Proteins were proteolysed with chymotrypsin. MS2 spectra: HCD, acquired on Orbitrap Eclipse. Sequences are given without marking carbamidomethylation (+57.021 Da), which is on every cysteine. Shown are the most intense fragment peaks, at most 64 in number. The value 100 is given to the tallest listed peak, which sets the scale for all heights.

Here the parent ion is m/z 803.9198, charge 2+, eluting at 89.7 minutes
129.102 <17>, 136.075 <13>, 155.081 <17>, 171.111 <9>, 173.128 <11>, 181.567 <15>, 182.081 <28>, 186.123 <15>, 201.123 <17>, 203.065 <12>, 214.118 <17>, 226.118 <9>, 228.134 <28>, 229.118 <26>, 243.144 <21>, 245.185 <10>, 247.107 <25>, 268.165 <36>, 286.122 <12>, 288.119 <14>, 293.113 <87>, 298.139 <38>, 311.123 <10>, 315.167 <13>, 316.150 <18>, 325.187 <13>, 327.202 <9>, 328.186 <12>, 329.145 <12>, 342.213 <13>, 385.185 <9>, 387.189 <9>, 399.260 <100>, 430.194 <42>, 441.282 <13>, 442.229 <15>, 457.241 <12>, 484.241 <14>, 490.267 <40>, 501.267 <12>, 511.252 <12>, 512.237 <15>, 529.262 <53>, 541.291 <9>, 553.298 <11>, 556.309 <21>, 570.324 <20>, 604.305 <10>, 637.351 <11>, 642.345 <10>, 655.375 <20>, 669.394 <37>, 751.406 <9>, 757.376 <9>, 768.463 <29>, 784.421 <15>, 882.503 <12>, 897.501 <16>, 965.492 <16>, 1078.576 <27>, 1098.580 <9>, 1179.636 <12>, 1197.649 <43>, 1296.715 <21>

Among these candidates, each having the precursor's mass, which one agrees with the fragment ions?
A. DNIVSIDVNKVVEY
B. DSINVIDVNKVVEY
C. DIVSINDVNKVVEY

B, which is DSINVIDVNKVVEY.

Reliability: 0.99
Assigned peaks: y1 +Y at 182.081 | y2 +E at 311.123 | y5 +KVV at 637.351 | y6 +N at 751.406 | y8 +DV at 965.492 | y9 +I at 1078.576 | b2 +DS at 203.065 | b3 +I at 316.150 | b4 +N at 430.194 | b5 +V at 529.262 | b6 +I at 642.345 | b7 +D at 757.376 | b10 +VNK at 1098.580 | b11 +V at 1197.649 | b12 +V at 1296.715 | y2-H2O at 293.113 | b3-H2O at 298.139 | b5-H2O at 511.252 | b5-NH3 at 512.237 | b11-H2O at 1179.636 | a5 at 501.267 | int SIN at 315.167 | int INV at 327.202 | int VID at 328.186 | int DVN at 329.145 | int VNK at 342.213 | int VNKV at 441.282 | int NVID at 442.229 | int DVNK at 457.241 | immonium Y at 136.075